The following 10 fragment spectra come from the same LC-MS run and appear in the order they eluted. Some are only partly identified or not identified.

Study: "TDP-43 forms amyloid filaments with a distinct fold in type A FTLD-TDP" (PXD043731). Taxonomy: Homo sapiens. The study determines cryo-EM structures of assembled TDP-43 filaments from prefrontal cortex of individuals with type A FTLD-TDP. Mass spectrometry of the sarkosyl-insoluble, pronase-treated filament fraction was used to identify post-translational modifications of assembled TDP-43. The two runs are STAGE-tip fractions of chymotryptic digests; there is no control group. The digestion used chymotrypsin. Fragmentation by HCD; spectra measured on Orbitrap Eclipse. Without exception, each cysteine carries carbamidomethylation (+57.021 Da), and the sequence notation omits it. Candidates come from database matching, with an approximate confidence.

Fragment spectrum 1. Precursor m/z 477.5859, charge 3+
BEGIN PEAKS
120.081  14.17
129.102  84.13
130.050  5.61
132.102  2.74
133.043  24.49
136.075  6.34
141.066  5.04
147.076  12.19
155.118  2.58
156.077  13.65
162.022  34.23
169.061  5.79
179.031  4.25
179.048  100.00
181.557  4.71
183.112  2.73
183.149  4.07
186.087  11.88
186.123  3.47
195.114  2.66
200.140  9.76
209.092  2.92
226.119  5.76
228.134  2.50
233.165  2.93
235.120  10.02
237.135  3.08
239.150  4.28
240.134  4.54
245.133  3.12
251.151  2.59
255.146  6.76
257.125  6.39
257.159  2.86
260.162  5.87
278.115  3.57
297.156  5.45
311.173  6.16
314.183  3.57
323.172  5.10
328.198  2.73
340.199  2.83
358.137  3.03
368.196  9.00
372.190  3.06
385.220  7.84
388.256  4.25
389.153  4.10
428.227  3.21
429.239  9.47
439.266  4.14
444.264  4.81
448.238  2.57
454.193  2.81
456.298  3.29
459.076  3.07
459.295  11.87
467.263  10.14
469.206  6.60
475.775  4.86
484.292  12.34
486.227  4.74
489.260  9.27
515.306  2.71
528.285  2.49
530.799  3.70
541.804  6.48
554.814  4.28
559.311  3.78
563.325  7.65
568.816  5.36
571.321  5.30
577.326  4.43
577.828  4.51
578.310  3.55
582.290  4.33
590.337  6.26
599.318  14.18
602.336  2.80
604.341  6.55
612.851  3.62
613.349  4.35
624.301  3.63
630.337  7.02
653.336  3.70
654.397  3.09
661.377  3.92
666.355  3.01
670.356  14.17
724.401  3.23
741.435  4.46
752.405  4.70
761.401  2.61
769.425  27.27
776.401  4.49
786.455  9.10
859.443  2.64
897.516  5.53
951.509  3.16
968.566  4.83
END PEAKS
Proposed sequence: KQDNIAVKANAVC [99%]
Error: +0.8 ppm
Cleavages seen: 11 of 12
Neutral mass: 1429.736 Da
Identified fragments:
b2-H2O++: 120.081
imm C(cam): 133.043
y1: 179.048
b2-H2O: 239.150
b2-NH3: 240.134
internal ANA: 257.125
b2: 257.159
y2: 278.115
internal KAN: 314.183
internal QDN: 358.137
b3: 372.190
b7++: 385.220
b4-NH3: 469.206
b9-H2O++: 475.775
b4: 486.227
b10++: 541.804
b11-NH3++: 568.816
a5: 571.321
b11++: 577.326
b11++ iso1: 577.828
b5-NH3: 582.290
b5: 599.318
b6-NH3: 653.336
b6: 670.356
a7: 741.435
b7-NH3: 752.405
y7: 761.401
b7: 769.425
b8: 897.516
b9-NH3: 951.509
b9: 968.566

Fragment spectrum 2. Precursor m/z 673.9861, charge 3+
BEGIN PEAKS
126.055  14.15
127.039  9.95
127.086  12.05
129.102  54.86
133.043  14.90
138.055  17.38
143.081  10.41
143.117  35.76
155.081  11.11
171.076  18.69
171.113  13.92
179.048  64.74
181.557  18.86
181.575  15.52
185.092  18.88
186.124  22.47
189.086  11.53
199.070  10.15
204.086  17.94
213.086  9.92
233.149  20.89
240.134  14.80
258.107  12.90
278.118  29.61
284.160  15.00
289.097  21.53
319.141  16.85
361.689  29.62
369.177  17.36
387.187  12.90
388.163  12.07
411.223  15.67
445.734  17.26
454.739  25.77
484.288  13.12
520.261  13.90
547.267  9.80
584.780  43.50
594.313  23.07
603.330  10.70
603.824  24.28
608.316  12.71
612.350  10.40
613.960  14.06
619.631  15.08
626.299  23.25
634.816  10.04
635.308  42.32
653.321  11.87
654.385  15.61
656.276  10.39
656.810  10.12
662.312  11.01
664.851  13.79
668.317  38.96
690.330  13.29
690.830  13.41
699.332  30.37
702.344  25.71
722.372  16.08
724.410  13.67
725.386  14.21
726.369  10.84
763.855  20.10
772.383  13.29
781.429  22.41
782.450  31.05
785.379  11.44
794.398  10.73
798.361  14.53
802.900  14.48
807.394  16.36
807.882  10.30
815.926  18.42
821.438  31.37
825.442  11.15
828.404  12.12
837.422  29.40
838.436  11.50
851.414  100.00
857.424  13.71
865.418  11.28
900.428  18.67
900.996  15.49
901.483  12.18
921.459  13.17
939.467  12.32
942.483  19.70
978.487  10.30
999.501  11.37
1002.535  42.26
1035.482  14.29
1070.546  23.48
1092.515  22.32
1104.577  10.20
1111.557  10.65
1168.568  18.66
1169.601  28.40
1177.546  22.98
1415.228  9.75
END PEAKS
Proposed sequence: ARAGTHQVSMETQESSSTL [99%]
Error: +1.8 ppm
Cleavages seen: 10 of 18
Neutral mass: 2018.936 Da
Identified fragments:
y2: 233.149
b7++: 361.689
b8++: 411.223
b9-H2O++: 445.734
b9++: 454.739
b10++: 520.261
b11++: 584.780
b6: 594.313
b12-H2O++: 626.299
b12++: 635.308
parent-NH3+++: 668.317
b13-H2O++: 690.330
b13-H2O++ iso1: 690.830
b13++: 699.332
b7: 722.372
b14++: 763.855
b15-H2O++: 798.361
b8: 821.438

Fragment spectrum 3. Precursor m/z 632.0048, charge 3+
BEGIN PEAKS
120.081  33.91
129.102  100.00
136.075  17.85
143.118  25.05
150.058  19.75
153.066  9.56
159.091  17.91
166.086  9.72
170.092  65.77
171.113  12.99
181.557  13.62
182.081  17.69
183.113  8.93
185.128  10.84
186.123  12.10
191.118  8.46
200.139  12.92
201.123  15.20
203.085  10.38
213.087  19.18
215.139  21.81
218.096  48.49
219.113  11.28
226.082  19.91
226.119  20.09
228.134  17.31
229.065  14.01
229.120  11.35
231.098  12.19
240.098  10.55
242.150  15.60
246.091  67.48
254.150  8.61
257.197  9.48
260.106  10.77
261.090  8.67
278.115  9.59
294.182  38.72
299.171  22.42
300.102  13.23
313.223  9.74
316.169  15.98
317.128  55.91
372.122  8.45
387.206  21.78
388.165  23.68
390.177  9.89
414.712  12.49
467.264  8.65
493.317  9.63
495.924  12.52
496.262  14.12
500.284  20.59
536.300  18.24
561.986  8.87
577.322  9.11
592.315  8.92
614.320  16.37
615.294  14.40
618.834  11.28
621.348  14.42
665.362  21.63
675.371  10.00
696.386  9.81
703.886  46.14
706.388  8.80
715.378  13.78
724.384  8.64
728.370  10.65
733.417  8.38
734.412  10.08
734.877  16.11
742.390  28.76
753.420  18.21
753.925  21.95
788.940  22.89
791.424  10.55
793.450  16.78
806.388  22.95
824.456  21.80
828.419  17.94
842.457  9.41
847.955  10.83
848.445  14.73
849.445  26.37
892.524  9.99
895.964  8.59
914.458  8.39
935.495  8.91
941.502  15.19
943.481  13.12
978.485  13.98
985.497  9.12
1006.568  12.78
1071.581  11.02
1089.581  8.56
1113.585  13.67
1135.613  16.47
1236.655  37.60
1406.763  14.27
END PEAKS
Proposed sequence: NMAAVGITENVKGDAKKF selected as M+1 [99%]
Cleavages seen: 14 of 17
Neutral mass: 1892.993 Da (M+1 peak)
Identified fragments:
imm F: 120.081
y1: 166.086
a2: 218.096
internal AVG: 228.134
b2-NH3: 229.065
internal AAV: 242.150
b2: 246.091
y2: 294.182
internal AAVG: 299.171
b3-NH3: 300.102
b3: 317.128
b4: 388.165
y4: 493.317
y11++: 618.834
y6: 665.362
y12++: 675.371
y13++: 703.886
y14++: 753.420
y14++ iso1: 753.925
y15++: 788.940
y7: 793.450
y16++: 824.456
y8: 892.524
y9: 1006.568
y10: 1135.613
y11: 1236.655
y13: 1406.763

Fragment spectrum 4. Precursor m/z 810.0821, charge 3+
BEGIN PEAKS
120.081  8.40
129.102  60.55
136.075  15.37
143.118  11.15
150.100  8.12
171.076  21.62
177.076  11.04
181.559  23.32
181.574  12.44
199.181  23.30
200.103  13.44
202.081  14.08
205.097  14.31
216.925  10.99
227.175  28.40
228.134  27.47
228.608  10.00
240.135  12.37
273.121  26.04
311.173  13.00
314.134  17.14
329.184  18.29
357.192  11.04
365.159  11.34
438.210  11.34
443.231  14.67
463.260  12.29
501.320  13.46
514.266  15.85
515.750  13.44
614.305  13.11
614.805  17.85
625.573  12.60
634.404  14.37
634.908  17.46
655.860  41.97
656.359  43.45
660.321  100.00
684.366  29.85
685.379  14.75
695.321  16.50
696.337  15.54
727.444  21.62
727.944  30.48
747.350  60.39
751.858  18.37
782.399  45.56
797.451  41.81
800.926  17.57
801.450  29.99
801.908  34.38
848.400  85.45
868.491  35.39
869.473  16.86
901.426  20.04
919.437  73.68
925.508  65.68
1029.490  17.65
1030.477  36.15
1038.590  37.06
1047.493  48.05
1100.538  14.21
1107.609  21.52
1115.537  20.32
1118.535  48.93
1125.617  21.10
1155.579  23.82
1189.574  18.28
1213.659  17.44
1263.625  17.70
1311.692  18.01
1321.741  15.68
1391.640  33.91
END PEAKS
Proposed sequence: KQVQEAIAGISNAAQATSPTDEAK [99%]
Error: +0.1 ppm
Cleavages seen: 13 of 23
Neutral mass: 2427.224 Da
Identified fragments:
b2-H2O++: 120.081
y1-H2O: 129.102
internal AQ: 200.103
internal SN: 202.081
internal QV: 228.134
b2-NH3: 240.135
internal SNA: 273.121
internal PTD: 314.134
y3-H2O: 329.184
b9++: 463.260
b13++: 655.860
b13++ iso1: 656.359
y6: 660.321
b6: 684.366
y7: 747.350
b16-NH3++: 782.399
b7: 797.451
y8: 848.400
b8: 868.491
y9-H2O: 901.426
y9: 919.437
b9: 925.508
y10-H2O: 1029.490
y10-NH3: 1030.477
b10: 1038.590
y10: 1047.493
b11-H2O: 1107.609
y11: 1118.535
b11: 1125.617
y12: 1189.574

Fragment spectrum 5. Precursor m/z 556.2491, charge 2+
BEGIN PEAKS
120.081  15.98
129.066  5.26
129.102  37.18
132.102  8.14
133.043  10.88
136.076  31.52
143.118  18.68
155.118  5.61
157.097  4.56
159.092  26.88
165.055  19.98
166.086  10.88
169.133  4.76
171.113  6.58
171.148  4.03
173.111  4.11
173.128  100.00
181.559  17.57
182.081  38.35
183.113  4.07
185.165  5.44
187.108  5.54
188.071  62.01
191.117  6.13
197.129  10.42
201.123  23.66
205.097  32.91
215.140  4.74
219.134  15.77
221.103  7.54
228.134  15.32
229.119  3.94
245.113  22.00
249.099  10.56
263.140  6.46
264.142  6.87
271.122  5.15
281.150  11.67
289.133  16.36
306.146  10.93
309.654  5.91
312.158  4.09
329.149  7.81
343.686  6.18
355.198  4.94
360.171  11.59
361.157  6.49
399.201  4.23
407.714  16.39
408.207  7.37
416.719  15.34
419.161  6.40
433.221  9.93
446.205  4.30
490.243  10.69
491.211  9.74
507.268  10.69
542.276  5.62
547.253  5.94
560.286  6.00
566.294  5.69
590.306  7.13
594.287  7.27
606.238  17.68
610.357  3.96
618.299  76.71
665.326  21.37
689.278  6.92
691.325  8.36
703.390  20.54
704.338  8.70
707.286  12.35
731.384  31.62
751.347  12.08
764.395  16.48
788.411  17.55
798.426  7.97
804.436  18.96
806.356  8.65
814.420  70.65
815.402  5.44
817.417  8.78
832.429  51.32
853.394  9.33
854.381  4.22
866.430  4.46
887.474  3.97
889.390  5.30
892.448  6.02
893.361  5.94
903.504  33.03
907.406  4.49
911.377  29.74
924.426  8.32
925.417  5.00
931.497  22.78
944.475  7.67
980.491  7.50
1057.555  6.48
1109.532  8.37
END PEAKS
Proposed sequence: SICKAMDTW [90%]
Error: -0.1 ppm
Cleavages seen: 6 of 8
Neutral mass: 1110.484 Da
Identified fragments:
imm C(cam): 133.043
imm W: 159.092
a2: 173.128
b2-H2O: 183.113
b2: 201.123
y1: 205.097
y2: 306.146
internal CKA: 360.171
b3: 361.157
internal AMDT: 419.161
internal KAMD: 446.205
internal CKAM: 491.211
b5-H2O: 542.276
parent-H2O++: 547.253
b5: 560.286
b6: 691.325
y6: 751.347
b7: 806.356
b8-H2O: 889.390
y7-H2O: 893.361
b8: 907.406
y7: 911.377

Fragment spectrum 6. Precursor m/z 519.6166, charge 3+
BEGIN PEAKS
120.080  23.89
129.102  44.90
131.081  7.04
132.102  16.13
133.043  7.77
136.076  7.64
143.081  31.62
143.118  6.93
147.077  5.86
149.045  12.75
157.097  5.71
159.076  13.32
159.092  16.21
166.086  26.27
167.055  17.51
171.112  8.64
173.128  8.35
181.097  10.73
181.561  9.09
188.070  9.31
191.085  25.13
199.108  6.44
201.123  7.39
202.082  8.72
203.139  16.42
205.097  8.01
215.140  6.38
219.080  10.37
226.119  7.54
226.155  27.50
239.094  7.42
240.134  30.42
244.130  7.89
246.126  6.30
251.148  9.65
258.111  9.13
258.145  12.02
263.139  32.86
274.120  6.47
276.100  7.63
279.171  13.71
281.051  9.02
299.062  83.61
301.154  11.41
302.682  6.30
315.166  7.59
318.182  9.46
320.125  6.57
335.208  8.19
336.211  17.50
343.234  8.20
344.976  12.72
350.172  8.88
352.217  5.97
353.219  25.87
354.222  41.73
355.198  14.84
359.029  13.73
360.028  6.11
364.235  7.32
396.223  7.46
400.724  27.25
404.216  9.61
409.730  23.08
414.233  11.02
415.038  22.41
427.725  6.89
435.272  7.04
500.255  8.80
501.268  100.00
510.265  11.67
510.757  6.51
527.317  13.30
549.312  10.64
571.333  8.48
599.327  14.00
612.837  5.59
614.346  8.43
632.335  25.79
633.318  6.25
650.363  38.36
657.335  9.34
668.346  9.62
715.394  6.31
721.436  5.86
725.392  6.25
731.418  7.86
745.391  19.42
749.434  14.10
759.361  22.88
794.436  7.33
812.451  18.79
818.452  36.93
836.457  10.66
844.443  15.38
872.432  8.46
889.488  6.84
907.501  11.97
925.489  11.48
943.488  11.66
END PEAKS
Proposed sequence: SMADKVLPTIPKEQ [99%]
Error: -0.0 ppm
Cleavages seen: 7 of 13
Neutral mass: 1555.828 Da
Identified fragments:
y1: 147.077
a2: 191.085
b2: 219.080
y2-H2O: 258.111
y3: 404.216
y4: 501.268
y5: 614.346
y6: 715.394
b7: 745.391
y7-H2O: 794.436
y7: 812.451
b9-H2O: 925.489
b9: 943.488

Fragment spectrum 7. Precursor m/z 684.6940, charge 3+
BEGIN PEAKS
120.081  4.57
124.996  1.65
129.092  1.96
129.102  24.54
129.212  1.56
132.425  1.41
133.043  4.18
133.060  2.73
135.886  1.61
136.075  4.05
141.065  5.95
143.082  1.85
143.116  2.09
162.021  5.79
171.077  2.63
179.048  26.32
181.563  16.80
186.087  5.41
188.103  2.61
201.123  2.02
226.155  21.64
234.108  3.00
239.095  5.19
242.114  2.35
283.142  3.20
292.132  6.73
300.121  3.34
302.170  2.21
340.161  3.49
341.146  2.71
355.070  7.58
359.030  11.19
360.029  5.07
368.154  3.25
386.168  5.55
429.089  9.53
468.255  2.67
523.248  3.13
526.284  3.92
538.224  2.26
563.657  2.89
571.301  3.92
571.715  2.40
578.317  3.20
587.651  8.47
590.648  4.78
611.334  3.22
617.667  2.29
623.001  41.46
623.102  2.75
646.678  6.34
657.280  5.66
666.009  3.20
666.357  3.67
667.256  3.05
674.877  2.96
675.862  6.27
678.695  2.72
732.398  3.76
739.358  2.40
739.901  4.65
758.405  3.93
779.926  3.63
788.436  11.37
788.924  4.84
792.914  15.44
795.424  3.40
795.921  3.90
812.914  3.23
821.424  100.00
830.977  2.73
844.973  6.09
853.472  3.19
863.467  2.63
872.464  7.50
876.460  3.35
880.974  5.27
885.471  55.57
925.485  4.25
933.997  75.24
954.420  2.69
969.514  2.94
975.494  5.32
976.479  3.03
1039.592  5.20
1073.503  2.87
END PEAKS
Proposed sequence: GGAPKGPQIRDLERGVEIC [90%]
Error: +1.0 ppm
Cleavages seen: 8 of 18
Neutral mass: 2051.060 Da
Identified fragments:
imm C(cam): 133.043
y1: 179.048
b3: 186.087
internal PK: 226.155
b4: 283.142
y2: 292.132
b6: 468.255
y16+++: 623.001
y17+++: 646.678
parent-H2O+++: 678.695
b15-NH3++: 758.405
b9-H2O: 788.436
y13++: 792.914
y14-NH3++: 812.914
y14++: 821.424
b17-NH3++: 872.464
y15-H2O++: 876.460
b17++: 880.974
y15++: 885.471
y16-NH3++: 925.485
y16++: 933.997
y17++: 969.514
y8: 975.494
y9-NH3: 1073.503

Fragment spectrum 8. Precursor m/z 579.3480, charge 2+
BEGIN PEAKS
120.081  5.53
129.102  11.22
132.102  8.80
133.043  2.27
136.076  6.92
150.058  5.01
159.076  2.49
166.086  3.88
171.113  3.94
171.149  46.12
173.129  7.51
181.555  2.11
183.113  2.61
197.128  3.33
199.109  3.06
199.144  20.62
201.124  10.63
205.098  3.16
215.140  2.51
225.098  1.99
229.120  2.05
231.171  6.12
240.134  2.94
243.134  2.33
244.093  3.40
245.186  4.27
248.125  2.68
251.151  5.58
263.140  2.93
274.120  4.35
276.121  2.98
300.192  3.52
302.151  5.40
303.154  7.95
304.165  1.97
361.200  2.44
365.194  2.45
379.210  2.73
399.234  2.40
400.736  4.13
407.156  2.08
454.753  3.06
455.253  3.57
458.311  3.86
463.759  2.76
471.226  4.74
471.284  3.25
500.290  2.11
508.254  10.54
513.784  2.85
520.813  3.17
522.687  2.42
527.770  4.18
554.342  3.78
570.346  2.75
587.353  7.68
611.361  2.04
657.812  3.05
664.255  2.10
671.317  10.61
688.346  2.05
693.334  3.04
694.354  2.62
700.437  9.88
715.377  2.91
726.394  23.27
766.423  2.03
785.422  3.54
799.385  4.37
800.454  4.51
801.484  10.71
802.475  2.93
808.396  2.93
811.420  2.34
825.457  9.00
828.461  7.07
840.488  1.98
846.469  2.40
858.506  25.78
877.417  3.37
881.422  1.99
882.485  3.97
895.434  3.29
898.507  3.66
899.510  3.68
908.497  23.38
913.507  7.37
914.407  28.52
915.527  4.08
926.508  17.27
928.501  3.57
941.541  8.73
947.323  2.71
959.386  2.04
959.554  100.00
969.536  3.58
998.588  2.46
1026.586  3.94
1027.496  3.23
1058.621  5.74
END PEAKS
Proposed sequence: VVTGTLERGIL [99%]
Error: -0.1 ppm
Cleavages seen: 9 of 10
Neutral mass: 1156.681 Da
Identified fragments:
y1: 132.102
internal TG: 159.076
internal GI: 171.113
a2: 171.149
internal VT-CO: 173.129
internal VT-H2O: 183.113
internal TL-H2O: 197.128
b2: 199.144
internal VT: 201.124
internal TL: 215.140
internal LE: 243.134
y2: 245.186
b3: 300.192
internal LER: 399.234
y4: 458.311
y10-H2O++: 520.813
parent-H2O++: 570.346
y5: 587.353
y6: 700.437
y7: 801.484
y8-H2O: 840.488
y8: 858.506
b9: 913.507
y9-H2O: 941.541
y9: 959.554
y10: 1058.621

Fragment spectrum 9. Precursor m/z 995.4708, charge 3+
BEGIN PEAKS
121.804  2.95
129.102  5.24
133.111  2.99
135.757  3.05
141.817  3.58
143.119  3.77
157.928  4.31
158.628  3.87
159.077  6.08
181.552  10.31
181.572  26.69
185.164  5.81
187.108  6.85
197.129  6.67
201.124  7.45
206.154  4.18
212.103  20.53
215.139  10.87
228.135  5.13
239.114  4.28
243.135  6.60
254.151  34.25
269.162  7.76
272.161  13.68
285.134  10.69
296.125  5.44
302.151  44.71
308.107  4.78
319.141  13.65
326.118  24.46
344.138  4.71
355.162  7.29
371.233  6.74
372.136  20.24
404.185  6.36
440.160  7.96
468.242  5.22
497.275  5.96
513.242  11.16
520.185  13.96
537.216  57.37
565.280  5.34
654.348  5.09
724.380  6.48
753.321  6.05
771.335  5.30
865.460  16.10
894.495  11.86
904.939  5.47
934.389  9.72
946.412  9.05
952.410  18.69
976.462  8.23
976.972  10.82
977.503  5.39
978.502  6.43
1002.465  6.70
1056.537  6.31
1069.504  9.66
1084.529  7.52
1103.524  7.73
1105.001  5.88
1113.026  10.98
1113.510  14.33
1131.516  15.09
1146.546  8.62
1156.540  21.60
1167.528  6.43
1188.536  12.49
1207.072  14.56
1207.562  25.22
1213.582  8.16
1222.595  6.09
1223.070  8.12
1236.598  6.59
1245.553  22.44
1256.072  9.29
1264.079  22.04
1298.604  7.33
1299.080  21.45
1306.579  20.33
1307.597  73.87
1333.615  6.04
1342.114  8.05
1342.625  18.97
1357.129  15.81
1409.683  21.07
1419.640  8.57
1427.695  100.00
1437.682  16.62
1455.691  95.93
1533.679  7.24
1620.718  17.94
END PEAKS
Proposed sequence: ASLVSNTSSGEGSQPSRTEN(deam)RDPLPNPW [65%]; alternatively ASLVSNTSSGEGSQ(deam)PSRTENRDPLPNPW [20%]
The peaks do not settle the modification site.
Neutral mass: 2983.391 Da
Identified fragments under the best match:
b2: 159.077
b3-H2O: 254.151
b3: 272.161
y2: 302.151
b4: 371.233
y4: 513.242
y17++: 976.462
y17++ iso1: 976.972
y8-NH3: 977.503
y8-NH3 iso1: 978.502
y19++: 1069.504
y20++: 1113.026
b22++: 1131.516
y21++: 1156.540
y22++: 1207.072
b24++: 1236.598
y23++: 1264.079
y24-H2O++: 1298.604
y24-NH3++: 1299.080
y24++: 1307.597
b26-NH3++: 1333.615
b26++: 1342.114
b26++ iso1: 1342.625
y25++: 1357.129

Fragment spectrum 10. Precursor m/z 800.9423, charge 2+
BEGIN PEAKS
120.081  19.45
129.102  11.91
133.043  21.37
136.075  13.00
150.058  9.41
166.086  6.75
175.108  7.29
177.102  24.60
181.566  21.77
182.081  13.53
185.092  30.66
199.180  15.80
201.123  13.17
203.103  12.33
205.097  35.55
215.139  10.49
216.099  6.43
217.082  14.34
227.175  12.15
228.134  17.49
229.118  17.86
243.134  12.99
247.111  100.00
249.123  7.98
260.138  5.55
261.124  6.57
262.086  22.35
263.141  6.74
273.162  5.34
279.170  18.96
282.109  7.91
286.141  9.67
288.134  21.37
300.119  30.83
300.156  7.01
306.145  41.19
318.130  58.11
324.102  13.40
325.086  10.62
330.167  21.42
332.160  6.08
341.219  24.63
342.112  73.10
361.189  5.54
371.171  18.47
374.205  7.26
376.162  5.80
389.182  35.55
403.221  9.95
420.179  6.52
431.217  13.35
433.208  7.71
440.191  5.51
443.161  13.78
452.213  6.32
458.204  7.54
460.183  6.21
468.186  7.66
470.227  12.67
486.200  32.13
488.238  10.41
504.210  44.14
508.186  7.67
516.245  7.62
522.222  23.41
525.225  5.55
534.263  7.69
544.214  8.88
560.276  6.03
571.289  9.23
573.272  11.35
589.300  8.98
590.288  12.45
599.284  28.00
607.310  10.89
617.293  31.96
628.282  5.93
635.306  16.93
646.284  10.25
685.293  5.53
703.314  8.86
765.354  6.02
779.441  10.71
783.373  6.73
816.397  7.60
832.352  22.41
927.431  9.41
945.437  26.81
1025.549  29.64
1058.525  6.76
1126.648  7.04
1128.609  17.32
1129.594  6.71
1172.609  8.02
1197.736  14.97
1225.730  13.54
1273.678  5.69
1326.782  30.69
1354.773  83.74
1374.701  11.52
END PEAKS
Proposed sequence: LLTTFPRPVTVEPM [99%]
Error: +0.4 ppm
Cleavages seen: 8 of 13
Neutral mass: 1599.870 Da
Identified fragments:
imm F: 120.081
y1: 150.058
a2: 199.180
b2: 227.175
y2: 247.111
y9: 1025.549
b10: 1126.648
y10: 1172.609
a11: 1197.736
b11: 1225.730
y11: 1273.678
a12: 1326.782
b12: 1354.773
y12: 1374.701